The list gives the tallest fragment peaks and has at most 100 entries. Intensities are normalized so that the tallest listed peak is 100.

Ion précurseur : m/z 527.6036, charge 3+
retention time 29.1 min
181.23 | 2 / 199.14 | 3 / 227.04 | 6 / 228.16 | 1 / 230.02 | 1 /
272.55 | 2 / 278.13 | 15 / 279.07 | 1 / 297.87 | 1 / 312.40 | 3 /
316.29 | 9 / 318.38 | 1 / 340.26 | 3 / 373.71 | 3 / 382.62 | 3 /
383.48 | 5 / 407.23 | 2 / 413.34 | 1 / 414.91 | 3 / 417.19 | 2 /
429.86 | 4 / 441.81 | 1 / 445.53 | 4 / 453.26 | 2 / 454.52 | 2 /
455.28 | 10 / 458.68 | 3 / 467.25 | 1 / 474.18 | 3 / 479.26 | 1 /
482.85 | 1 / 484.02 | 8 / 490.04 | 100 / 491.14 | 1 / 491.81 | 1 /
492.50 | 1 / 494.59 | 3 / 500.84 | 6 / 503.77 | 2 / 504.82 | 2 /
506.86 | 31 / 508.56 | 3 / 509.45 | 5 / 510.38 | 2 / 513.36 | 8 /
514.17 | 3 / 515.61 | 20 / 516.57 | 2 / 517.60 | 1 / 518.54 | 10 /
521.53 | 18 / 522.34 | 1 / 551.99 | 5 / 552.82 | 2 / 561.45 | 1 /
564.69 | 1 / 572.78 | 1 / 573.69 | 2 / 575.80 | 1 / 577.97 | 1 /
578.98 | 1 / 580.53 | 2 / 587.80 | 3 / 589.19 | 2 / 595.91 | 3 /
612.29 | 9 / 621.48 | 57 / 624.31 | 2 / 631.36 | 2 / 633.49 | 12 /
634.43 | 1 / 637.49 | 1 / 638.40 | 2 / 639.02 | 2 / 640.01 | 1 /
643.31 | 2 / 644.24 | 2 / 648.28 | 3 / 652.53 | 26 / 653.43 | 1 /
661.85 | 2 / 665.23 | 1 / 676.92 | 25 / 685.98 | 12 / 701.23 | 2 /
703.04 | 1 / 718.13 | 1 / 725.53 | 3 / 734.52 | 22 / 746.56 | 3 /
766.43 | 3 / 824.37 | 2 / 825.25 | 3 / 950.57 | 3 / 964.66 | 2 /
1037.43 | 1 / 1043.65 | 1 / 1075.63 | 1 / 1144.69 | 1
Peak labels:
| m/z | ion |
|---|---|
| 278.13 | y2 +PR(+6) |
| 373.71 | y6++ |
| 621.48 | y11++ |
| 685.98 | y12++ +E |
| 734.52 | y13++ +P |
| 490.04 | y13+++ |
| 340.26 | b3 +IPE |
| 950.57 | b9 |
| 587.80 | b11++ +SH |
| 652.53 | b12++ +E |
| 612.29 | y11-H2O++ |
| 676.92 | y12-H2O++ |
| 316.29 | y5++ or y8+++ |
Best hit: IPEPTPTVDSHEPR(+6)
Confidence: 99%
Modifications: a heavy SILAC label on R14; Chemical formula: C62[13C]6H107N19O24; Calculated monoisotopic mass: 1579.7938 Da; Intensity explained: 50%; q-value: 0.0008; Protein: Jupiter microtubule associated homolog 2 (Jpt2, Q6PGH2); Taxon: Mus musculus; Observed mass: 1579.789 Da; Residues the ladder does not order: P4-V8, S10-H11, P13-R14

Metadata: The material is from Mus musculus. Digestion protease: trypsin. Instrument of acquisition: LTQ Orbitrap. The fragment scans are low resolution (about ±0.5 m/z).